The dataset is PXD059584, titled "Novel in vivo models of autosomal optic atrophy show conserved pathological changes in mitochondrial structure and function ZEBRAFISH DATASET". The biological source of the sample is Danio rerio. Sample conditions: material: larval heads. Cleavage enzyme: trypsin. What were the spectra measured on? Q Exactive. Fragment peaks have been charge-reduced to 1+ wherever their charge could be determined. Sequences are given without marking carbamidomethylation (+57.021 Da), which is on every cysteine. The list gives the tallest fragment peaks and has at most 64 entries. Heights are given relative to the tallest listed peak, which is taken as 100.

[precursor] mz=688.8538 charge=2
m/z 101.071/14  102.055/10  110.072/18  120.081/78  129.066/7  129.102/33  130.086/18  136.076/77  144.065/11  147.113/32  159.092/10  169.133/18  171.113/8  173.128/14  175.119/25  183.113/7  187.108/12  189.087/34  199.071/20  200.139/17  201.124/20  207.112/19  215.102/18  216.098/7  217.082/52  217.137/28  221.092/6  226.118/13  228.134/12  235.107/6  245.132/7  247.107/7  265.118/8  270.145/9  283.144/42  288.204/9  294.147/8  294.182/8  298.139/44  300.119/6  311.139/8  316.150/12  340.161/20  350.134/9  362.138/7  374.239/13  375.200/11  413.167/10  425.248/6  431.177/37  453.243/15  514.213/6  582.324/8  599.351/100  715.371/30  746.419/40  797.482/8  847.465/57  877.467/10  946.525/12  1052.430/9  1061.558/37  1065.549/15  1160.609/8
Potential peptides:
1) DTVDVTFPQNIK (prob. 99%)
Mods: none; Precursor error: -3.8 ppm; Intensity explained: 62%; Cleavages seen: 8 of 11; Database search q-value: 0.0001; From protein: Fibrinogen beta chain (fgb, Q6NYE1); Protein's organism: Danio rerio; Neutral mass: 1375.693 Da; Stretches of unproven order: D1-T2, P8-Q9, N10-I11
Assigned peaks: 147.113 y1, 374.239 y3, 599.351 y5, 746.419 y6, 847.465 y7, 946.525 y8, 1061.558 y9, 217.082 b2, 316.150 b3, 431.177 b4, 129.102 y1-H2O, 130.086 y1-NH3, 582.324 y5-NH3, 199.071 b2-H2O, 298.139 b3-H2O, 413.167 b4-H2O, 189.087 a2, 173.128 int(TV-CO), 183.113 int(TV-H2O), 187.108 int(VD-CO), 200.139 int(NI-CO), 201.124 int(TV), 215.102 int(VD), 226.118 int(PQ), 228.134 int(NI), 340.161 int(PQN), 453.243 int(PQNI), 101.071 imm Q, 120.081 imm F